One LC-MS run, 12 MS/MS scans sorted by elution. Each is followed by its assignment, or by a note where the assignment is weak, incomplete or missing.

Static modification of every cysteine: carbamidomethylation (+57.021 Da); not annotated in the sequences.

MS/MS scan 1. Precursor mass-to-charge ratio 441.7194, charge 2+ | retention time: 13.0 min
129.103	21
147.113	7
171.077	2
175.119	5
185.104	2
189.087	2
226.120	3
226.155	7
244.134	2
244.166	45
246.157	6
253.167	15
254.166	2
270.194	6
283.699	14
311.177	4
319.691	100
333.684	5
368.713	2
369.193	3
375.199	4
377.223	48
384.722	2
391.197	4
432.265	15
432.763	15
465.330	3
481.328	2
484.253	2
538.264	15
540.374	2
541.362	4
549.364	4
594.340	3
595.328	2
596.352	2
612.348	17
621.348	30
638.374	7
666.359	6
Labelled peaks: 175.119 = y1, 189.087 = a2, 246.157 = y2, 333.684 = y5++, 375.199 = y3, 391.197 = y6++, 538.264 = y4, 666.359 = y5
Rank 1: TDKYEAR
Posterior probability: 0.90
Next best: none
Calculated mass: 881.4243 Da; Intensity explained: 11%; Backbone bonds with an ion: 6 of 6; Taxon: Dicentrarchus labrax

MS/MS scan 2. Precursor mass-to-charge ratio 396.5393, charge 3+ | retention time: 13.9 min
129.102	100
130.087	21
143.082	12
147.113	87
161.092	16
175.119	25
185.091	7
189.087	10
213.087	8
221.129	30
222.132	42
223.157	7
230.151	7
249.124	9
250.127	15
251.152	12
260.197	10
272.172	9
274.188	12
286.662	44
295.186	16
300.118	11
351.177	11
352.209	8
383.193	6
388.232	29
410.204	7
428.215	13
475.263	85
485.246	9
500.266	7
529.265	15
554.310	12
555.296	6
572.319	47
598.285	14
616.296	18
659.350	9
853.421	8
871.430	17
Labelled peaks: 161.092 = a2, 175.119 = y1, 185.091 = int. SP, 189.087 = b2, 213.087 = int. PD, 230.151 = int. TK, 274.188 = y2, 286.662 = y5++, 300.118 = int. PDS, 388.232 = y3, 428.215 = int. KPDS, 475.263 = y4, 500.266 = y9++, 529.265 = b5, 554.310 = y5-H2O, 555.296 = y5-NH3, 572.319 = y5, 598.285 = b6-H2O, 616.296 = b6, 659.350 = y6, 853.421 = y8-H2O, 871.430 = y8
Rank 1: STKPDSPSNVR
Posterior probability: 0.99
Next best: none
Calculated mass: 1186.5942 Da; Intensity explained: 51%; Backbone bonds with an ion: 8 of 10; Taxon: Dicentrarchus labrax

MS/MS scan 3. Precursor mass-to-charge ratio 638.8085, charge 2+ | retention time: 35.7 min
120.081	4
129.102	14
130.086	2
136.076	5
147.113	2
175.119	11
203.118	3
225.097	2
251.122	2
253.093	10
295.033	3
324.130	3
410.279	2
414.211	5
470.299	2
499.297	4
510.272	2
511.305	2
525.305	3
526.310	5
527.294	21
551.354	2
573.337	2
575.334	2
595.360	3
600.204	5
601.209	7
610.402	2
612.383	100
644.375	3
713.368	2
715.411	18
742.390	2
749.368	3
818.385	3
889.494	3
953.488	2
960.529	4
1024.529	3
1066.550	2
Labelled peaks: 120.081 = imm F, 175.119 = y1, 225.097 = a2, 253.093 = b2, 324.130 = b3, 575.334 = y5-CH4SO, 889.494 = y8-CH4SO, 953.488 = y8, 960.529 = y9-CH4SO, 1024.529 = y9
Rank 1: DHATNVGIM(ox)FR
Posterior probability: 0.90
Next best: none
Calculated mass: 1275.6030 Da; Intensity explained: 16%; Backbone bonds with an ion: 3 of 10; Taxon: Dicentrarchus labrax

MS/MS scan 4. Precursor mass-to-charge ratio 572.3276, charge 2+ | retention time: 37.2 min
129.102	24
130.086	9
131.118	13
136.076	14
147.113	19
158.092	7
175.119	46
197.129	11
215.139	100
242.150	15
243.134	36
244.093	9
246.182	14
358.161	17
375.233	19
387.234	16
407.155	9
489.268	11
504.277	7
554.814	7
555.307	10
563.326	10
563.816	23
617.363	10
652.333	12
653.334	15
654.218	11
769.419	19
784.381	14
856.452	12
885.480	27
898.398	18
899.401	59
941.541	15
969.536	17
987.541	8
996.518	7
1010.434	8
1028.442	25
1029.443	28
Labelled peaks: 158.092 = y1-NH3, 175.119 = y1, 242.150 = b2, 375.233 = y3, 387.234 = y6++, 504.277 = y4, 563.326 = parent-H2O++, 563.816 = parent-NH3++, 617.363 = y5, 769.419 = b6, 856.452 = b7, 885.480 = y7-NH3, 941.541 = a8, 969.536 = b8
Rank 1: LQERLESLR
Posterior probability: 0.99
Next best: none
Calculated mass: 1142.6408 Da; Intensity explained: 32%; Backbone bonds with an ion: 7 of 8; Taxon: Dicentrarchus labrax

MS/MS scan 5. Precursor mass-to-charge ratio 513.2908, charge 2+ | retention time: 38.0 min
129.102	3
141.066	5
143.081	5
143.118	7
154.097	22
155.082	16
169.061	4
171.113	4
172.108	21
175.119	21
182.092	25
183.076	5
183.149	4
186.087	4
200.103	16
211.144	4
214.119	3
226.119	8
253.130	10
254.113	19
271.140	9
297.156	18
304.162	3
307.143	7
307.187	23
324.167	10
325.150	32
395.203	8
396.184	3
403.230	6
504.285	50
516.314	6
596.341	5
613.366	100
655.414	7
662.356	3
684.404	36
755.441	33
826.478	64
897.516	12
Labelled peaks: 172.108 = a2, 175.119 = y1, 182.092 = b2-H2O, 183.076 = b2-NH3, 200.103 = b2, 504.285 = parent-H2O++, 826.478 = y8, 897.516 = y9
Rank 1: QAIGPPSSIR
Posterior probability: 0.90
Next best: none
Calculated mass: 1024.5665 Da; Intensity explained: 33%; Backbone bonds with an ion: 3 of 9; Taxon: Dicentrarchus labrax

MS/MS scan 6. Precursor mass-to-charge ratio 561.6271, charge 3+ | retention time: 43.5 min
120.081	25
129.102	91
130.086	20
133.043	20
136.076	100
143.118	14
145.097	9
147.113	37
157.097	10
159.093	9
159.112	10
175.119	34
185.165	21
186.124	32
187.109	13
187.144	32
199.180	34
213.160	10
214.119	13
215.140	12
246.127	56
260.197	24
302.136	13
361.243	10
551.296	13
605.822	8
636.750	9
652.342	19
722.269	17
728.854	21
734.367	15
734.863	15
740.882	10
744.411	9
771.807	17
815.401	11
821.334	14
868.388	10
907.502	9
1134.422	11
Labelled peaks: 129.102 = y1-H2O, 130.086 = y1-NH3, 136.076 = imm Y, 147.113 = y1, 186.124 = y2-H2O, 187.109 = y2-NH3, 199.180 = a2, 728.854 = y12++, 907.502 = y8
Rank 1: LLYQEEVLKDM(ox)TGK
Posterior probability: 0.60
Next best: none

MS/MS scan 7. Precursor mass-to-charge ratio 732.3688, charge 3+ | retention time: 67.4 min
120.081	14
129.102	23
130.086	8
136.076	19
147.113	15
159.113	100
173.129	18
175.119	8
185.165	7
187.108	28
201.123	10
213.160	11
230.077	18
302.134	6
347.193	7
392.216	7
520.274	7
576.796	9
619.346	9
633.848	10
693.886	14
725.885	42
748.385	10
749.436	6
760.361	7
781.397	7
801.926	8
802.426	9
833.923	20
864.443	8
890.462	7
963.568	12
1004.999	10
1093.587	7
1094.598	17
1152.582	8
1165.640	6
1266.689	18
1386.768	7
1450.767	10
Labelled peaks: 120.081 = imm F, 129.102 = y1-H2O, 130.086 = y1-NH3, 147.113 = y1, 159.113 = a2, 173.129 = int. LS-CO, 187.108 = b2, 201.123 = int. LS, 230.077 = int. DN, 302.134 = b3, 347.193 = y3, 693.886 = y12-CH4SO++, 725.885 = y12++, 781.397 = y13-H2O++, 801.926 = y14-CH4SO++, 802.426 = y14-CH4SO++ isotope, 833.923 = y14++, 864.443 = y7, 890.462 = y15++, 1004.999 = y17++, 1093.587 = y9, 1386.768 = y12-CH4SO, 1450.767 = y12
Rank 1: SVDNLSEPM(ox)LTKFEQLAEK
Posterior probability: 0.99
Next best: none
Calculated mass: 2194.0828 Da; Intensity explained: 70%; Backbone bonds with an ion: 9 of 18; Taxon: Dicentrarchus labrax

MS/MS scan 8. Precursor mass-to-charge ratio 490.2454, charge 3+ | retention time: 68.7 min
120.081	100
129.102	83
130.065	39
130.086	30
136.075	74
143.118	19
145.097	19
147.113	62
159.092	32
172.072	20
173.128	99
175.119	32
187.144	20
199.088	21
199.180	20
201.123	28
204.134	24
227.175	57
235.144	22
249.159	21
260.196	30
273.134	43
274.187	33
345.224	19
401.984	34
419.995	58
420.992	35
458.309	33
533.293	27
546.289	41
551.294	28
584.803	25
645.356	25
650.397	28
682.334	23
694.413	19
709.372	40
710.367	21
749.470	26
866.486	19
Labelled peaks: 120.081 = imm F, 129.102 = y1-H2O, 130.086 = y1-NH3, 147.113 = y1, 159.092 = imm W, 260.196 = y2, 273.134 = a2, 584.803 = y9++
Rank 1: NWFNDQFEKLK
Posterior probability: 0.90
Next best: none
Calculated mass: 1467.7147 Da; Intensity explained: 28%; Backbone bonds with an ion: 3 of 10; Taxon: Dicentrarchus labrax
Probable second peptide in the scan: AHGATIMAAVGDAVGK [z=3] - 204.134 = y2, 546.289 = y6, 551.294 = b6, 645.356 = y7, 682.334 = b7

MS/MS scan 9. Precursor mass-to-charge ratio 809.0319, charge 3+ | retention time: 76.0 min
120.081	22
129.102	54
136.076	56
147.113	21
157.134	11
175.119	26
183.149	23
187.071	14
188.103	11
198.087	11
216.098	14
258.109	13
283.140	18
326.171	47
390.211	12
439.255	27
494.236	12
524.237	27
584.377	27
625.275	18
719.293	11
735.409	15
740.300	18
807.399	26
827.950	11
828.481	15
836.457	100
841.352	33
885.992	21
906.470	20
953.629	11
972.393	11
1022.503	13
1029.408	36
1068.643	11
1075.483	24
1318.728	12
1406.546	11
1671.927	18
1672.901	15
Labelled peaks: 120.081 = imm F, 136.076 = imm Y, 175.119 = y1, 494.236 = y4, 625.275 = y5, 740.300 = y6, 807.399 = b7, 841.352 = y7, 906.470 = b8, 972.393 = y8, 1029.408 = y9, 1406.546 = y12
Rank 1: SSYKLNNVLTEM(ox)GMTDMFGDR
Posterior probability: 0.99
Next best: none
Calculated mass: 2424.0760 Da; Intensity explained: 32%; Backbone bonds with an ion: 10 of 20; Taxon: Dicentrarchus labrax

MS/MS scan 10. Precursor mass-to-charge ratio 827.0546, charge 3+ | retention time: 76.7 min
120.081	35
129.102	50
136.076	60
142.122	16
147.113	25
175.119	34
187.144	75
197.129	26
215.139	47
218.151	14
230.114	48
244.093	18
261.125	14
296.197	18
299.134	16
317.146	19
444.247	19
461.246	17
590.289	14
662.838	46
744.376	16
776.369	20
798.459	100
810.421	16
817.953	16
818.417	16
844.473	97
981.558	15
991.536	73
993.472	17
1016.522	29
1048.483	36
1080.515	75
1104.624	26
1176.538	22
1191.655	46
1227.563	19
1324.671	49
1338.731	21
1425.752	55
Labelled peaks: 136.076 = imm Y, 175.119 = y1, 244.093 = b3, 590.289 = y5, 776.369 = y6, 1048.483 = y9, 1176.538 = y10
Rank 1: GDAQAYVELNELQGNTWQETGR
Posterior probability: 0.90
Next best: none
Calculated mass: 2478.1411 Da; Intensity explained: 15%; Backbone bonds with an ion: 6 of 21

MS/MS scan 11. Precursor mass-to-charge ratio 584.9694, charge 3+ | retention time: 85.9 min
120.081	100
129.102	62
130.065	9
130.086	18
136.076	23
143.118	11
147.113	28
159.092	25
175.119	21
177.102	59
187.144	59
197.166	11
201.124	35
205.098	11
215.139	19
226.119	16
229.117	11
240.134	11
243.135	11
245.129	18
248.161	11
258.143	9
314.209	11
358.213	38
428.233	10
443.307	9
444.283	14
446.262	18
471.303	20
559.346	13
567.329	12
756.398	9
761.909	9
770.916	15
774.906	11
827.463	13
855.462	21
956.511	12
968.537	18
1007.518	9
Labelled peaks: 120.081 = imm F, 129.102 = y1-H2O, 130.086 = y1-NH3, 147.113 = y1, 159.092 = imm W, 177.102 = a2, 205.098 = b2, 258.143 = y2-H2O, 446.262 = y4, 559.346 = y5, 774.906 = y13++, 1007.518 = y8
Rank 1: GFGNLEKDFWLGLEK
Posterior probability: 0.90
Next best: none
Calculated mass: 1751.8883 Da; Intensity explained: 43%; Backbone bonds with an ion: 5 of 14; Taxon: Dicentrarchus labrax

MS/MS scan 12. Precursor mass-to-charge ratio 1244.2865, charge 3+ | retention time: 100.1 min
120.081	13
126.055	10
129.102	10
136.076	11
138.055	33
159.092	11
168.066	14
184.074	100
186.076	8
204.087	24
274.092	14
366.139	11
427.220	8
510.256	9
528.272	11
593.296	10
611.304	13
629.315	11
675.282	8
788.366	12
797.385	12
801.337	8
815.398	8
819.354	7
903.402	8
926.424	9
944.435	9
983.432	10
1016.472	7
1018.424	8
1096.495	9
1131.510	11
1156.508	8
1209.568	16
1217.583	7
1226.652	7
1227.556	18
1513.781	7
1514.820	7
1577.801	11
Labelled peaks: 120.081 = imm F, 129.102 = y1-H2O, 983.432 = y8, 1096.495 = y9, 1209.568 = y10, 1577.801 = y14
Rank 1: TFDSSSLEVDATVFALGLVSNPSALLINDM(ox)LEM(ox)AK
Posterior probability: 0.60
Next best: none

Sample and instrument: Species of origin: Dicentrarchus labrax. Cleavage enzyme: trypsin. The mass spectrometer was Orbitrap Exploris 480.